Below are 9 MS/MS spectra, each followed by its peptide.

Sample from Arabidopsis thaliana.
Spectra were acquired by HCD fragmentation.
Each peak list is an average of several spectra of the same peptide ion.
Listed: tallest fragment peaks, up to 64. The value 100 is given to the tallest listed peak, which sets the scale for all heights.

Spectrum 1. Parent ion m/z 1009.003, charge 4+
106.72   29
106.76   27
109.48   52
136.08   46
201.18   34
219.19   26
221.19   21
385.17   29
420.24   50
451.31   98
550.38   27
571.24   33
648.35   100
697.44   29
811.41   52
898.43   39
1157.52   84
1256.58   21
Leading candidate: (itraq8)-DIDYSSGDVC(cam)GVLVQYPGTEGEVLDYAEFVK(itraq8) (prob. 0.90)
Ion assignments: 136.08 -> imm Y; 385.17 -> int. PGTE; 420.24 -> b_1; 451.31 -> y_1; 550.38 -> y_2; 571.24 -> int. PGTEGE; 648.35 -> b_3; 697.44 -> y_3; 811.41 -> b_4; 898.43 -> b_5; 1157.52 -> b_8; 1256.58 -> b_9

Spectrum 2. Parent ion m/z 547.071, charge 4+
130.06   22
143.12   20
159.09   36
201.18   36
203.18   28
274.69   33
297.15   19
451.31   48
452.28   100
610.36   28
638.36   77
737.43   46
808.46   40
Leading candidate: (itraq8)-FWVALGDGINLFPK(itraq8) (prob. 0.90)
Ion assignments: 159.09 -> imm W; 274.69 -> y_2++; 451.31 -> y_1; 452.28 -> b_1; 610.36 -> a_2; 638.36 -> b_2; 737.43 -> b_3; 808.46 -> b_4

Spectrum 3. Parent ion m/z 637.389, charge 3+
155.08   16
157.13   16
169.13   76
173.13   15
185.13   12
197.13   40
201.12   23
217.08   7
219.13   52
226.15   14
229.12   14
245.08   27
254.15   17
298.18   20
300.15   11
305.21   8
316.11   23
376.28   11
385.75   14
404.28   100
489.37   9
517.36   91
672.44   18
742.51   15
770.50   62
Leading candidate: (itraq8)-VLPGVIALDEAIPVTV (prob. 0.90)
Ion assignments: 155.08 -> int. PG; 157.13 -> int. IA-CO; 169.13 -> int. PV-CO; 185.13 -> int. IA; 197.13 -> int. PV; 201.12 -> y_2-H2O; 217.08 -> int. DE-CO; 219.13 -> y_2; 229.12 -> int. LD; 245.08 -> int. DE; 254.15 -> int. PGV; 298.18 -> int. PVT; 300.15 -> int. ALD; 305.21 -> intact tag; 316.11 -> int. DEA; 376.28 -> a_1; 404.28 -> b_1; 489.37 -> a_2; 517.36 -> b_2; 742.51 -> a_5; 770.50 -> b_5

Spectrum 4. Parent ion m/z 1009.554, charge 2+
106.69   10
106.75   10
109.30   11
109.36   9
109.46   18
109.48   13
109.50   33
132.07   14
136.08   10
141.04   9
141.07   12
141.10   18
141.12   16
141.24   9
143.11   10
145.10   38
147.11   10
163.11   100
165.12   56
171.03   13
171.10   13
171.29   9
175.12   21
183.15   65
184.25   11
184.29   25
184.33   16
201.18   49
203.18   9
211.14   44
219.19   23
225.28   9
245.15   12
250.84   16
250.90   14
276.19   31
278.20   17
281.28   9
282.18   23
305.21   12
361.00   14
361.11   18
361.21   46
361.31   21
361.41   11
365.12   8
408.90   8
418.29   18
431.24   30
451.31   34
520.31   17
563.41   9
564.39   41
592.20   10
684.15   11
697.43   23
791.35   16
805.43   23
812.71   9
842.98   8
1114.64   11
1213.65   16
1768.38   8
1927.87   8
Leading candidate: (itraq8)-TGGLGDVC(cam)GSLPIALAGR (prob. 0.90)
Ion assignments: 175.12 -> y_1; 305.21 -> intact tag; 520.31 -> b_3; 697.43 -> y_7; 805.43 -> b_6; 1114.64 -> y_11; 1213.65 -> y_12

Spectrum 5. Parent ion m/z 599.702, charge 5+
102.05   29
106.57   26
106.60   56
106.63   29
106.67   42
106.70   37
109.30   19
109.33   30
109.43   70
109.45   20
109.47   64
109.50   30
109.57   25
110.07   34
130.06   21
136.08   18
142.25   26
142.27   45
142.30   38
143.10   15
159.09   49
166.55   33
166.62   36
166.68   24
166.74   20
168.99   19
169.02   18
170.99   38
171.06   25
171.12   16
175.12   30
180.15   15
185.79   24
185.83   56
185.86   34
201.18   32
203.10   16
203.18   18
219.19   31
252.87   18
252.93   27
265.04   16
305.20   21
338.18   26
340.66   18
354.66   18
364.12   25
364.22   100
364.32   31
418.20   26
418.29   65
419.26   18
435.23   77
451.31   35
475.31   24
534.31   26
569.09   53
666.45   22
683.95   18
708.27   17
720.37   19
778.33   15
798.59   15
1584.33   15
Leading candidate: (itraq8)-ITGDDAPGETWHIVFTTEGEVPYR (prob. 0.90)
Ion assignments: 102.05 -> imm E; 110.07 -> imm H; 136.08 -> imm Y; 159.09 -> imm W; 175.12 -> y_1; 338.18 -> y_2; 418.20 -> y_3-NH3; 418.29 -> b_1; 435.23 -> y_3; 534.31 -> y_4; 720.37 -> y_6

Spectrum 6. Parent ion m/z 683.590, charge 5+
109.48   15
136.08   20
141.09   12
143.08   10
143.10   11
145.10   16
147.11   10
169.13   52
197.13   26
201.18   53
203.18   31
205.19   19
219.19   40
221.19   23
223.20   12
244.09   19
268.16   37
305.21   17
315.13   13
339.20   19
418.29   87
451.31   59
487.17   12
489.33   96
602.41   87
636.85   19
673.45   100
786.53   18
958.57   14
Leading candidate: (itraq8)-LALALGDENAVSMPVAAAANEAFK(itraq8)K(itraq8) (prob. 0.90)
Ion assignments: 143.08 -> int. AA; 169.13 -> int. PV-CO; 197.13 -> int. PV; 244.09 -> int. EN; 268.16 -> int. PVA; 305.21 -> intact tag; 315.13 -> int. ENA; 339.20 -> int. PVAA; 418.29 -> b_1; 451.31 -> y_1; 489.33 -> b_2; 602.41 -> b_3; 673.45 -> b_4; 786.53 -> b_5; 958.57 -> b_7

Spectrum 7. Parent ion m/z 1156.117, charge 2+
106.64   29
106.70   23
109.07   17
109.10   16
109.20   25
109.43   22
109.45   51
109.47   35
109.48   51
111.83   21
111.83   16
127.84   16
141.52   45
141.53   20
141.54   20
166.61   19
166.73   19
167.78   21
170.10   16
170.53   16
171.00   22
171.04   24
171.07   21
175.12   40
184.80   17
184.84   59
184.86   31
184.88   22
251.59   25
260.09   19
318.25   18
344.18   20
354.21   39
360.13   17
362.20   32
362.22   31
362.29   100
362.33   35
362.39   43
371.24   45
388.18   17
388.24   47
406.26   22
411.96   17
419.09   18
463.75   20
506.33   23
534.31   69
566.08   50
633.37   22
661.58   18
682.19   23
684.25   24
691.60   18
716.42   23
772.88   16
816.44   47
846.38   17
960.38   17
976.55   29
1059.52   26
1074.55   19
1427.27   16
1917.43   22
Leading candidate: (itraq8)-TQVTIEYINESGAMVPVR (prob. 0.90)
Ion assignments: 175.12 -> y_1; 344.18 -> int. TIE; 354.21 -> y_3-NH3; 371.24 -> y_3; 406.26 -> b_1; 506.33 -> a_2; 534.31 -> b_2; 633.37 -> b_3; 716.42 -> b_4-H2O; 816.44 -> y_8; 976.55 -> b_6; 1059.52 -> y_10

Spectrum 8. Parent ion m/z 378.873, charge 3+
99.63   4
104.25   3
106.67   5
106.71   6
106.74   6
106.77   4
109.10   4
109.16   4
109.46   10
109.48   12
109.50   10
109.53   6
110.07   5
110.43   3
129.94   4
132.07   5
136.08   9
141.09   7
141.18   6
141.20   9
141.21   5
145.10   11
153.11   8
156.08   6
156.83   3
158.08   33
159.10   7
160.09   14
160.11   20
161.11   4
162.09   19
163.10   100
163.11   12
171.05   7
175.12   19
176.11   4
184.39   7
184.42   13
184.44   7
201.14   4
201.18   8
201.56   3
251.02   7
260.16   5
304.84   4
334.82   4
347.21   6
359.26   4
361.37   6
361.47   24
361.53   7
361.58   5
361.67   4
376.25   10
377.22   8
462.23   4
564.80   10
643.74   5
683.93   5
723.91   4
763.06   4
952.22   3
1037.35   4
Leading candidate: (itraq8)-AAPEDTAR (prob. 0.90)
Ion assignments: 175.12 -> y_1; 347.21 -> y_3; 376.25 -> b_1; 462.23 -> y_4

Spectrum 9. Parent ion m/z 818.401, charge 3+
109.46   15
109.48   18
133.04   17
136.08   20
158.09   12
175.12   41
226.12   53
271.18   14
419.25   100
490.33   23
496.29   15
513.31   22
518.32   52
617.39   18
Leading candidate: (itraq8)-NVVC(cam)NFTEGAM(ox)YSFPQIR (prob. 0.90)
Ion assignments: 133.04 -> imm C(cam); 136.08 -> imm Y; 158.09 -> y_1-NH3; 175.12 -> y_1; 226.12 -> int. PQ; 419.25 -> b_1; 490.33 -> a_2; 496.29 -> y_4-NH3; 513.31 -> y_4; 518.32 -> b_2; 617.39 -> b_3